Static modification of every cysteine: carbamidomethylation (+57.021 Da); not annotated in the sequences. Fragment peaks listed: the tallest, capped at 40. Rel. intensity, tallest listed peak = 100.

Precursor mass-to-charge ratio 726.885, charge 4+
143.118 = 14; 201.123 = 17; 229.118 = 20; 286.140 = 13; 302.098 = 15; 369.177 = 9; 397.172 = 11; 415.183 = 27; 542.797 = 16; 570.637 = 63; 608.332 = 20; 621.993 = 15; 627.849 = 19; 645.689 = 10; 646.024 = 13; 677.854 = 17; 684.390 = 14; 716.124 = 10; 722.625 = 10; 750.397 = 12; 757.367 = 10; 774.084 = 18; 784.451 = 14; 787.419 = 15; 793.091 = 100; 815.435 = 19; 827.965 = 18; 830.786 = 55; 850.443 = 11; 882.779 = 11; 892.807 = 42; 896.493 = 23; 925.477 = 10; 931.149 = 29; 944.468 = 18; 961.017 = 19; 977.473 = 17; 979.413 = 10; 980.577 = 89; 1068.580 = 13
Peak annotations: y10(2+) 542.797 | y12(2+) +GL 627.849 | y13(2+) +L 684.390 | y15(2+) +TV 784.451 | y16(2+) +S 827.965 | y17(2+) +H 896.493 | y18(2+) +E 961.017 | y22(3+) 774.084 | y23(3+) +G 793.091 | y24(3+) +L 830.786 | y26(3+) +GE 892.807 | y27(3+) +D 931.149 | b2 +LD 229.118 | b3 +G 286.140 | b4 +E 415.183 | b4-18 397.172 | a2 201.123 | parent-17(4+) 722.625 | int(DGE) 302.098
Best match: LDGELGGQTLEHSTVLGLPAGAEERARK [0.90]
PTMs: none
Formula: C123H206N38O43
Backbone bonds with an ion: 13 of 27
Taxon: Homo sapiens
Order not fixed by the main ion series: G7-L10, T14-V15, G17-L18, P19-K28

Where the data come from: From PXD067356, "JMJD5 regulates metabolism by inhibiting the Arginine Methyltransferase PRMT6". The study's record names Homo sapiens and Mus musculus. Conditions of this sample: genotype: JMJD5 wild type. The protein sample was treated with trypsin for digestion. MS/MS on Orbitrap Fusion Lumos, fragmentation by HCD.